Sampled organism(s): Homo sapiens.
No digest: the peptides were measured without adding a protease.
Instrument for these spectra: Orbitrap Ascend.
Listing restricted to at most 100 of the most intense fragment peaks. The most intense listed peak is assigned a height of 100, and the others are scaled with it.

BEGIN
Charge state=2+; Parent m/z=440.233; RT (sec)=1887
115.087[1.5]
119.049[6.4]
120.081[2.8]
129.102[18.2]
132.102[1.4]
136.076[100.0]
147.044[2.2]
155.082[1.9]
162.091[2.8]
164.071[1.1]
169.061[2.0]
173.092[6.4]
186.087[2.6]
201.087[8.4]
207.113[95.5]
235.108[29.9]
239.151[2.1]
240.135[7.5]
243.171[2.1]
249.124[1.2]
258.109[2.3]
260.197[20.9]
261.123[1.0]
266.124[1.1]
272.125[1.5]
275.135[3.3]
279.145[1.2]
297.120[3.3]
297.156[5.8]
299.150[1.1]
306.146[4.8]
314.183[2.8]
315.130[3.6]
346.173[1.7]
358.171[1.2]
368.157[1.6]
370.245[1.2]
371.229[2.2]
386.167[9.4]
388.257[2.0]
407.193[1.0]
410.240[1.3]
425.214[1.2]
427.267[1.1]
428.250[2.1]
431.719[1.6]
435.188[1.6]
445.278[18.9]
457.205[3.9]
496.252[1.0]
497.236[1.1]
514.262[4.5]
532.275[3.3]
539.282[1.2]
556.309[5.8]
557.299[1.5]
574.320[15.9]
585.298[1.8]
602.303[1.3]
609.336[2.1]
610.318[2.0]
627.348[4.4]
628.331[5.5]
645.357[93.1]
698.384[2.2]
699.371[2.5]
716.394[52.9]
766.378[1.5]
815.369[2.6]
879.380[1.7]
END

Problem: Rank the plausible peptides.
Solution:
* YAAEGQKL: very high

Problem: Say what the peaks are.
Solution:
  132.10 y1
  136.08 imm(Y)
  173.09 internal AE-CO
  186.09 internal GQ
  201.09 internal AE
  207.11 a2
  235.11 b2
  243.17 y2-NH3
  258.11 internal AEG
  260.20 y2
  272.13 internal AAE
  297.12 internal EGQ-H2O
  306.15 b3
  314.18 internal GQK
  315.13 internal EGQ
  370.25 y3-H2O
  371.23 y3-NH3
  386.17 internal AEGQ
  388.26 y3
  407.19 a4
  427.27 y4-H2O
  428.25 y4-NH3
  431.72 prec-NH3 2+
  435.19 b4
  445.28 y4
  556.31 y5-H2O
  557.30 y5-NH3
  574.32 y5
  627.35 y6-H2O
  628.33 y6-NH3
  645.36 y6
  698.38 y7-H2O
  699.37 y7-NH3
  716.39 y7

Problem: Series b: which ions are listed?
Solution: b2, b3 and b4.

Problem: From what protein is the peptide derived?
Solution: Cullin-4B (CUL4B, Q13620), residues 397 to 404.

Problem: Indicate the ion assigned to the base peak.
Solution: It is imm(Y) at m/z 136.076: the immonium ion of tyrosine.